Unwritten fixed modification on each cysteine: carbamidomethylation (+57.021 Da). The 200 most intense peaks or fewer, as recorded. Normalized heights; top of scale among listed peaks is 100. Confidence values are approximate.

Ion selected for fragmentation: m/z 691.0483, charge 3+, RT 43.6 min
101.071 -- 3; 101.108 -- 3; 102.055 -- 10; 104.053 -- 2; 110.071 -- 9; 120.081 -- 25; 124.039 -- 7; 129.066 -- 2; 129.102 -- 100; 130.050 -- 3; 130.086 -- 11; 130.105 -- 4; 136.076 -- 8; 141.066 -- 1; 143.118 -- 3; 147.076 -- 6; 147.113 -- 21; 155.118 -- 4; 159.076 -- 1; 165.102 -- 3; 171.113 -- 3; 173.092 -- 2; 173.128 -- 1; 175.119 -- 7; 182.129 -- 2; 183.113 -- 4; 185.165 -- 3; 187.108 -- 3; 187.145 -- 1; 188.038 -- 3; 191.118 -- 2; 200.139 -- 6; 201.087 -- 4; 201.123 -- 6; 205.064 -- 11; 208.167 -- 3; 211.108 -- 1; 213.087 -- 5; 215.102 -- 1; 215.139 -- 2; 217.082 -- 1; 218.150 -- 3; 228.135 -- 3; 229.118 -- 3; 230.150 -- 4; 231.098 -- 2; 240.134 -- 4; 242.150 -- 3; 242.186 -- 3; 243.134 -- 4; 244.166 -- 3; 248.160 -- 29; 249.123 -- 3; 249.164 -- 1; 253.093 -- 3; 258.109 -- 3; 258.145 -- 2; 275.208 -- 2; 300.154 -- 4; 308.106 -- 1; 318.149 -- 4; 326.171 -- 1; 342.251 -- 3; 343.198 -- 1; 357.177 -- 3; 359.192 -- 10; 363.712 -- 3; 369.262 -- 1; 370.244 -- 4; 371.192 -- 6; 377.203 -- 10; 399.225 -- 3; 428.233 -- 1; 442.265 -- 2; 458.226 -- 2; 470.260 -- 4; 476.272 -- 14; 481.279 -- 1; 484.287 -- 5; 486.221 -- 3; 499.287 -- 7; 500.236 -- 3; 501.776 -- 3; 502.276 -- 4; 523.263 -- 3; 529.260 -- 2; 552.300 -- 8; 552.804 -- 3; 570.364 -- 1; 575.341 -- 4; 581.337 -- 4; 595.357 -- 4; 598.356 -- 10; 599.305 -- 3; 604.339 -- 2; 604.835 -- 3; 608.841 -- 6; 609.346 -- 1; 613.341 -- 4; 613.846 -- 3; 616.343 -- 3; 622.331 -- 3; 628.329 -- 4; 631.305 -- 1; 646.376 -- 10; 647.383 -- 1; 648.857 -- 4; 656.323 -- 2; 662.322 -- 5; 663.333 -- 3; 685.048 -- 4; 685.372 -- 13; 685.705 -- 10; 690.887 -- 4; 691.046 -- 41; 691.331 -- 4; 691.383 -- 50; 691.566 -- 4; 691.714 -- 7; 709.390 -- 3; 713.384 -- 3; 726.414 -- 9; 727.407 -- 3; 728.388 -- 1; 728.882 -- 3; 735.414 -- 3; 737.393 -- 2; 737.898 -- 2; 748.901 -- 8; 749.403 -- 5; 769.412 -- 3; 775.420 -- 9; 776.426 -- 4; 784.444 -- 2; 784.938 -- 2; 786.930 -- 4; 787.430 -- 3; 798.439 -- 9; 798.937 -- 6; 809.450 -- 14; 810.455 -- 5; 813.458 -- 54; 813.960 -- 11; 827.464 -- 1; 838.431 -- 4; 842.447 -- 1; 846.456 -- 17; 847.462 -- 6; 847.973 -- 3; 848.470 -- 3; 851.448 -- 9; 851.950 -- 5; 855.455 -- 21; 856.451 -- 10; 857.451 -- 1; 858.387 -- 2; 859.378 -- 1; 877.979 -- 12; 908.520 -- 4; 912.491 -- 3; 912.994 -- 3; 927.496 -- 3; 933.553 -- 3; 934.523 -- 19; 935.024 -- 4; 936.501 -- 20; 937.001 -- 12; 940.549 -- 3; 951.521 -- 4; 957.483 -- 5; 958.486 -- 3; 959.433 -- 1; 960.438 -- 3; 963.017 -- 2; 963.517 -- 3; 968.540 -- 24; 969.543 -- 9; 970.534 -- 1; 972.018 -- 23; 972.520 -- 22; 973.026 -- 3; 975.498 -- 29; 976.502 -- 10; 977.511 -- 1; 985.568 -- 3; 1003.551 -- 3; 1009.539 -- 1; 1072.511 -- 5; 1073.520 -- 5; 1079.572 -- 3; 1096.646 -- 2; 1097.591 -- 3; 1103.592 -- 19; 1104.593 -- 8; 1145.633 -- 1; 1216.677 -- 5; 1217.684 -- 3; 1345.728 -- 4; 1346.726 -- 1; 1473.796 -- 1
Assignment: KAGIEVQEIKEAEAVVETK
Posterior probability: 0.99
Error: +1.1 ppm
Explained intensity: 73%
Cleavages seen: 17 of 18
Protein: Peptidyl-glycine alpha-amidating monooxygenase (PAM, P19021)
Position in protein: 819-837
Species: Homo sapiens
Observed mass: 2070.123 Da
Order not fixed by the main ion series: G3-I4
Annotation: 101.071 is immonium Q | 101.108 is a1+ | 102.055 is immonium E | 120.081 is b3-H2O++ | 129.066 is int(AG) | 129.102 is y1-H2O+ | 130.086 is y1-NH3+ | 130.105 is y1-H2O+ M+1 | 143.118 is int(GI-CO) | 147.113 is y1+ | 171.113 is int(GI) | 173.092 is int(EA-CO) | 182.129 is b2-H2O+ | 183.113 is b2-NH3+ | 200.139 is b2+ | 201.087 is int(EA) | 201.123 is int(EV-CO) | 211.108 is int(EV-H2O) | 213.087 is int(ET-H2O) | 215.139 is int(IE-CO) | 228.135 is int(VQ) | 229.118 is int(EV) | 230.150 is y2-H2O+ | 231.098 is int(ET) | 240.134 is b3-NH3+ | 242.150 is int(AGI) | 242.186 is int(IK) | 243.134 is int(IE) | 248.160 is y2+ | 249.164 is y2+ M+1 | 258.109 is int(QE) | 258.145 is int(KE) | 300.154 is int(GIE) | 342.251 is a4+ | 357.177 is int(EVQ) | 359.192 is y3-H2O+ | 363.712 is b7++ | 370.244 is b4+ | 371.192 is int(QEI) | 377.203 is y3+ | 399.225 is int(GIEV) | 428.233 is b8++ | 442.265 is int(IKEA) | 458.226 is int(KEAE) | 470.260 is int(IEVQ) | 476.272 is y4+ | 481.279 is b5-H2O+ | 486.221 is int(EVQE) | 499.287 is b5+ | 552.300 is y10++ | 552.804 is y10++ M+1 | 570.364 is a6+ | 575.341 is y5+ | 598.356 is b6+ | 604.339 is b11-H2O++ | 604.835 is b11-NH3++ | 608.841 is y11++ | 609.346 is y11++ M+1 | 613.341 is b11++ | 613.846 is b11++ M+1 | 646.376 is y6+ | 647.383 is y6+ M+1 | 648.857 is b12++ | 685.048 is precursor-H2O+++ | 685.372 is precursor-NH3+++ | 685.705 is precursor-NH3+++ M+1 | 691.046 is precursor+++ | 691.383 is precursor+++ M+1 | 691.714 is precursor+++ M+2 | 709.390 is b7-NH3+ | 713.384 is b13++ | 726.414 is b7+ | 728.388 is y13-H2O++ | 728.882 is y13-NH3++ | 737.393 is y13++ | 737.898 is y13++ M+1 | 748.901 is b14++ | 749.403 is b14++ M+1 | 775.420 is y7+ | 776.426 is y7+ M+1 | 786.930 is y14++ | 787.430 is y14++ M+1 | 798.439 is b15++ | 798.937 is b15++ M+1 | 827.464 is a8+ | 838.431 is b8-NH3+ | 842.447 is y15-H2O++ | 846.456 is y8+ | 847.462 is y8+ M+1 | 848.470 is y8+ M+2 | 851.448 is y15++ | 851.950 is y15++ M+1 | 855.455 is b8+ | 856.451 is b8+ M+1 | 857.451 is b8+ M+2 | 912.491 is b17++ | 912.994 is b17++ M+1 | 927.496 is y17-H2O++ | 936.501 is y17++ | 937.001 is y17++ M+1 | 940.549 is a9+ | 951.521 is b9-NH3+ | 957.483 is y9-H2O+ | 958.486 is y9-H2O+ M+1 | 963.017 is b18++ | 963.517 is b18++ M+1 | 968.540 is b9+ | 969.543 is b9+ M+1 | 972.018 is y18++ | 972.520 is y18++ M+1 | 973.026 is y18++ M+2 | 975.498 is y9+ | 976.502 is y9+ M+1 | 977.511 is y9+ M+2 | 1103.592 is y10+ | 1104.593 is y10+ M+1 | 1216.677 is y11+ | 1217.684 is y11+ M+1 | 1345.728 is y12+ | 1346.726 is y12+ M+1

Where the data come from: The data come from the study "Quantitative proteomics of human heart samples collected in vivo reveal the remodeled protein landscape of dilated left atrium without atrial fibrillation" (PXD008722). Source species: Homo sapiens. Sample conditions: material: right atrium biopsy; clinical group: mitral valve regurgitation; fraction: 9. Enzyme used for proteolysis: trypsin. MS instrument: Q Exactive | fragmentation: HCD.